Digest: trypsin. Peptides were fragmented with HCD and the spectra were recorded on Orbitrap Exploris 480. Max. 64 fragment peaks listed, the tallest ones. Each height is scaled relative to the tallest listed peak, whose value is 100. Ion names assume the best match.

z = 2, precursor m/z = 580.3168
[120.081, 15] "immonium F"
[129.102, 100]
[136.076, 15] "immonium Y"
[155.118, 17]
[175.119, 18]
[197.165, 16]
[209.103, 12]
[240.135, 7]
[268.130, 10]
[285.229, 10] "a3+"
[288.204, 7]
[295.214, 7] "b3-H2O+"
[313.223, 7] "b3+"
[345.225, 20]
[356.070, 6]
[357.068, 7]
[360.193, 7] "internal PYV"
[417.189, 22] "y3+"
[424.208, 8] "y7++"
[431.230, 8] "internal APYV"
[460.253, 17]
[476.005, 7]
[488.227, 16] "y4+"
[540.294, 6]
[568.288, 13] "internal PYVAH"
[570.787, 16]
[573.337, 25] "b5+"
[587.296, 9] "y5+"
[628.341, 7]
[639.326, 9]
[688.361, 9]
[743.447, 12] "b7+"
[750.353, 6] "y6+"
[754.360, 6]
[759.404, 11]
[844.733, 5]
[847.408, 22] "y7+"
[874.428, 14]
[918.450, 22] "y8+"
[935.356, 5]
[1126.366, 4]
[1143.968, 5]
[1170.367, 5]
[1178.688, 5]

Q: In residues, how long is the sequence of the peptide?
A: Its length is 10 residues.

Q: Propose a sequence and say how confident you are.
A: KIAPYVAHNF
Estimated probability: 0.99